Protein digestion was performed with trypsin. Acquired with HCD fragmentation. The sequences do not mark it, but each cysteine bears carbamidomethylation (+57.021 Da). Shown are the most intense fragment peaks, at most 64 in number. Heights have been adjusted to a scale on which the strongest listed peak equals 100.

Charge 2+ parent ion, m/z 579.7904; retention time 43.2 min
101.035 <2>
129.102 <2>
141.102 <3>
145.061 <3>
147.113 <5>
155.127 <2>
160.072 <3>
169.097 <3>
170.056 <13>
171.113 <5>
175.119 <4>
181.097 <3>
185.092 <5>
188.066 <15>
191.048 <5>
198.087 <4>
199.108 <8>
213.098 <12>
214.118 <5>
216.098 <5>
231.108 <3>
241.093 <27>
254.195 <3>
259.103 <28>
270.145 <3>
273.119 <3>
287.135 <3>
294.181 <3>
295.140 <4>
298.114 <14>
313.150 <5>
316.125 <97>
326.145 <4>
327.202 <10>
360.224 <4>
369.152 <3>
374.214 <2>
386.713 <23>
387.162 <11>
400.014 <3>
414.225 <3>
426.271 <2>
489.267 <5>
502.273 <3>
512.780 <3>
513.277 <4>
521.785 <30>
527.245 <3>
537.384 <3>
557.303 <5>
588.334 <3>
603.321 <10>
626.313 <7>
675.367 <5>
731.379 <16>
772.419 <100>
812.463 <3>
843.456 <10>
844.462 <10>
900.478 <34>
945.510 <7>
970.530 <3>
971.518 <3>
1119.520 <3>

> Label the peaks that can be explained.
| m/z | ion |
|---|---|
| 147.11 | y1 +K |
| 360.22 | y3 +NV |
| 489.27 | y4 +E |
| 588.33 | y5 +V |
| 675.37 | y6 +S |
| 772.42 | y7 +P |
| 386.71 | y7++ |
| 843.46 | y8 +A |
| 900.48 | y9 +G |
| 971.52 | y10 +A |
| 101.04 | b1 +[+43.0058]-G |
| 188.07 | b2 +S |
| 259.10 | b3 +A |
| 316.13 | b4 +G |
| 387.16 | b5 +A |
| 129.10 | y1-H2O |
| 170.06 | b2-H2O |
| 241.09 | b3-H2O |
| 298.11 | b4-H2O |
| 369.15 | b5-H2O |
| 160.07 | a2 |
| 231.11 | a3 |
| 141.10 | internal AP-CO |
| 169.10 | internal AP |
| 185.09 | internal PS |
| 198.09 | internal SAG-H2O |
| 214.12 | internal NV |
| 216.10 | internal SAG |
| 287.14 | internal SAGA |
| 313.15 | internal GAPS |
| 527.25 | internal PSVEN |
| 626.31 | internal PSVENV |
| 844.46 | y8 isotope |

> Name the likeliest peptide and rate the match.
[+43.0058]-GSAGAPSVENVK, 99%

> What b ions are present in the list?
b1, b2, b3, b4 and b5.

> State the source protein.
Protein phosphatase 1A (PPM1A, P35813), residues 87 to 98.